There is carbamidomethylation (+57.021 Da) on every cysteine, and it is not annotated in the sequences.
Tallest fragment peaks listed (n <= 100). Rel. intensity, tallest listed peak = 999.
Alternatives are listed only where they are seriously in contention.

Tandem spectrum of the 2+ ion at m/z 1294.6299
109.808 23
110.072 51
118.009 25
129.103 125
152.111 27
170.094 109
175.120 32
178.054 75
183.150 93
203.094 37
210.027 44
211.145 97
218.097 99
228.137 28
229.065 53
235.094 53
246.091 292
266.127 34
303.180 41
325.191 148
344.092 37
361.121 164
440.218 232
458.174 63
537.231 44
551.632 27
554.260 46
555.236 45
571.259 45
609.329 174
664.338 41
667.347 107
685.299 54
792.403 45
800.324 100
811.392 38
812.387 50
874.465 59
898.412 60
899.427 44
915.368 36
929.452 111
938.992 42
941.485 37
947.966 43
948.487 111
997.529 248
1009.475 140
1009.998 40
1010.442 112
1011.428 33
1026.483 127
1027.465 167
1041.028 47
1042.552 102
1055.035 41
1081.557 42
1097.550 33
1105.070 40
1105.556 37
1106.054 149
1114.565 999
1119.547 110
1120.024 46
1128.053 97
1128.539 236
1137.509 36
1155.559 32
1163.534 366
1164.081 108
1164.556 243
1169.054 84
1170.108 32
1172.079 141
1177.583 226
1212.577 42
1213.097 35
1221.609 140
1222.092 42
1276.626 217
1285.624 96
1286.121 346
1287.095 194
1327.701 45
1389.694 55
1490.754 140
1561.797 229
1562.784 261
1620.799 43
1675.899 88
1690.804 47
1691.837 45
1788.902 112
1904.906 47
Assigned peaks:
mz,ion
235.09,y2 +SE
609.33,y5 +KFV
811.39,y7 +SD
898.41,y8 +S
1026.48,y9 +Q
1163.53,y10 +H
1276.63,y11 +L
1389.69,y12 +L
1490.75,y13 +T
1561.80,y14 +A
1788.90,y16 +NI
1009.48,y18^2 +ND
1114.57,y20^2 +PL
1172.08,y21^2 +D
246.09,b2 +NM
361.12,b3 +D
458.17,b4 +P
571.26,b5 +L
685.30,b6 +N
800.32,b7 +D
1027.47,b9 +NI
1562.78,b14
1690.80,b15 +Q
1128.05,b20^2
1177.58,b21^2 +V
1105.56,y20-18^2
1106.05,y20-17^2
229.07,b2-17
344.09,b3-17
1010.44,b9-17
1119.55,b20-17^2
1169.05,b21-17^2
1212.58,b22-17^2
218.10,a2
1285.62,p-18^2
1286.12,p-17^2
183.15,internal PL-28
211.15,internal PL
228.14,internal LN
266.13,internal HQ
325.19,internal PLN
440.22,internal DPLN
554.26,internal PLNDN
667.35,internal PLNDNI
110.07,immonium H
Possible sequences:
1. NMDPLNDNIATLLHQSSDKFVSE (almost certain, 99%)
Modifications: none
Molecular formula: C110H174N30O40S
Theoretical neutral mass: 2587.2224 Da
Precursor error: +8.8 ppm
Matched intensity: 66%
From protein: Myosin-9 (MYH9, P35579)
Residues: 588-610
Neutral mass: 2587.245 Da

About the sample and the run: This one is from Homo sapiens. The sample: strain: HUVEC; material: endothelial cell lysate immunoprecipitate; treatment: VEGF; time: 60 min; method: nanoLC-MS/MS Q Exactive, label-free DDA. Acquired with HCD fragmentation.